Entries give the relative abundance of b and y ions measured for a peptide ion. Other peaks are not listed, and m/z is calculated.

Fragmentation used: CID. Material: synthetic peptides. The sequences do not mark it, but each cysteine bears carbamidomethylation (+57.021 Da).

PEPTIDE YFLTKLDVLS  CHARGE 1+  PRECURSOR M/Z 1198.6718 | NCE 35
- Peak: 525.271 / 30 = b4
- Peak: 653.366 / 40 = b5
- Peak: 674.408 / 30 = y6
- Peak: 766.450 / 150 = b6
- Peak: 775.456 / 30 = y7
- Peak: 881.477 / 180 = b7
- Peak: 888.540 / 20 = y8
- Peak: 980.545 / 709 = b8
- Peak: 1093.629 / 999 = b9

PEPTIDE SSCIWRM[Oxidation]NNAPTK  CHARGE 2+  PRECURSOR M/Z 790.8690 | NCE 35
- Peak: 248.160 / 20 = y2
- Peak: 335.102 / 80 = b3
- Peak: 345.213 / 599 = y3
- Peak: 416.250 / 140 = y4
- Peak: 448.186 / 60 = b4
- Peak: 469.205 / 20 = b7^2+
- Peak: 474.240 / 20 = y8^2+
- Peak: 526.226 / 10 = b8^2+
- Peak: 530.293 / 50 = y5
- Peak: 567.280 / 50 = y9^2+
- Peak: 583.247 / 20 = b9^2+
- Peak: 618.766 / 50 = b10^2+
- Peak: 623.822 / 70 = y10^2+
- Peak: 634.265 / 90 = b5
- Peak: 644.336 / 140 = y6
- Peak: 667.292 / 50 = b11^2+
- Peak: 703.837 / 120 = y11^2+
- Peak: 717.816 / 60 = b12^2+
- Peak: 747.353 / 200 = y12^2+
- Peak: 937.402 / 70 = b7
- Peak: 947.473 / 100 = y8
- Peak: 1051.445 / 120 = b8
- Peak: 1133.552 / 100 = y9
- Peak: 1165.488 / 220 = b9
- Peak: 1236.525 / 999 = b10
- Peak: 1246.636 / 20 = y10
- Peak: 1434.625 / 60 = b12

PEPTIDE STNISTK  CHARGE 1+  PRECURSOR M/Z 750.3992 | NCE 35
- Peak: 248.160 / 110 = y2
- Peak: 303.130 / 340 = b3
- Peak: 335.193 / 999 = y3
- Peak: 416.214 / 549 = b4
- Peak: 448.277 / 320 = y4
- Peak: 503.246 / 280 = b5
- Peak: 562.320 / 410 = y5
- Peak: 604.294 / 210 = b6
- Peak: 663.367 / 50 = y6

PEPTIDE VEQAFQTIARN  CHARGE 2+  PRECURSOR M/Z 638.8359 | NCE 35
- Peak: 229.118 / 30 = b2
- Peak: 289.162 / 90 = y2
- Peak: 357.177 / 50 = b3
- Peak: 360.199 / 190 = y3
- Peak: 428.214 / 50 = b4
- Peak: 473.283 / 100 = y4
- Peak: 524.780 / 190 = y9^2+
- Peak: 572.809 / 999 = b10^2+
- Peak: 574.331 / 200 = y5
- Peak: 575.282 / 110 = b5
- Peak: 589.302 / 40 = y10^2+
- Peak: 702.389 / 130 = y6
- Peak: 703.341 / 120 = b6
- Peak: 804.389 / 50 = b7
- Peak: 849.458 / 130 = y7
- Peak: 917.473 / 90 = b8
- Peak: 920.495 / 100 = y8
- Peak: 988.510 / 90 = b9
- Peak: 1048.553 / 50 = y9
- Peak: 1144.611 / 70 = b10

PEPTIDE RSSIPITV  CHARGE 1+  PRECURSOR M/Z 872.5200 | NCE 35
- Peak: 244.140 / 10 = b2
- Peak: 331.172 / 240 = b3
- Peak: 332.218 / 20 = y3
- Peak: 429.271 / 519 = y4
- Peak: 444.257 / 500 = b4
- Peak: 541.309 / 70 = b5
- Peak: 542.355 / 60 = y5
- Peak: 629.387 / 20 = y6
- Peak: 654.393 / 330 = b6
- Peak: 716.419 / 20 = y7
- Peak: 755.441 / 999 = b7

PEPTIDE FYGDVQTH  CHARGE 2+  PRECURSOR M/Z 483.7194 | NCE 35
- Peak: 257.124 / 30 = y2
- Peak: 311.139 / 290 = b2
- Peak: 368.160 / 40 = b3
- Peak: 385.183 / 40 = y3
- Peak: 410.185 / 30 = y7^2+
- Peak: 582.256 / 20 = b5
- Peak: 599.278 / 40 = y5
- Peak: 656.300 / 999 = y6
- Peak: 819.363 / 50 = y7

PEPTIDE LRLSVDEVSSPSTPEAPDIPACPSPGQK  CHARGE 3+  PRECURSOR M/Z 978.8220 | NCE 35
- Peak: 429.246 / 60 = y4
- Peak: 471.229 / 150 = y9^2+
- Peak: 500.277 / 10 = b9^2+
- Peak: 516.278 / 10 = y5
- Peak: 527.771 / 30 = y10^2+
- Peak: 569.377 / 10 = b5
- Peak: 613.330 / 160 = y6
- Peak: 633.811 / 240 = y12^2+
- Peak: 635.836 / 70 = b12^2+
- Peak: 669.330 / 110 = y13^2+
- Peak: 684.404 / 40 = b6
- Peak: 686.359 / 40 = b13^2+
- Peak: 734.886 / 10 = b14^2+
- Peak: 773.361 / 100 = y7
- Peak: 782.377 / 250 = y15^2+
- Peak: 799.407 / 50 = b15^2+
- Peak: 813.446 / 40 = b7
- Peak: 832.901 / 50 = y16^2+
- Peak: 834.926 / 260 = b16^2+
- Peak: 844.398 / 30 = y8
- Peak: 883.452 / 20 = b17^2+
- Peak: 912.515 / 150 = b8
- Peak: 924.943 / 460 = y18^2+
- Peak: 940.965 / 60 = b18^2+
- Peak: 941.451 / 999 = y9
- Peak: 968.459 / 50 = y19^2+
- Peak: 997.507 / 210 = b19^2+
- Peak: 999.547 / 60 = b9
- Peak: 1011.975 / 60 = y20^2+
- Peak: 1046.034 / 10 = b20^2+
- Peak: 1054.535 / 90 = y10
- Peak: 1061.510 / 20 = y21^2+
- Peak: 1081.552 / 60 = b21^2+
- Peak: 1086.579 / 310 = b10
- Peak: 1161.568 / 170 = b22^2+
- Peak: 1169.562 / 30 = y11
- Peak: 1183.632 / 20 = b11
- Peak: 1253.610 / 70 = b24^2+
- Peak: 1266.615 / 559 = y12
- Peak: 1270.664 / 40 = b12
- Peak: 1337.652 / 60 = y13
- Peak: 1371.711 / 300 = b13
- Peak: 1394.677 / 20 = b27^2+
- Peak: 1466.694 / 10 = y14
- Peak: 1563.747 / 140 = y15
- Peak: 1597.807 / 30 = b15
- Peak: 1668.844 / 140 = b16
- Peak: 1994.008 / 60 = b19

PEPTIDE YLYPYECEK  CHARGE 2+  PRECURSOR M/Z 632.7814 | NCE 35
- Peak: 277.155 / 509 = b2
- Peak: 413.176 / 50 = y6^2+
- Peak: 436.186 / 20 = y3
- Peak: 440.218 / 380 = b3
- Peak: 565.229 / 20 = y4
- Peak: 728.292 / 50 = y5
- Peak: 825.345 / 999 = y6
- Peak: 829.377 / 20 = b6
- Peak: 988.408 / 739 = y7
- Peak: 989.407 / 480 = b7
- Peak: 1101.492 / 20 = y8
- Peak: 1118.450 / 10 = b8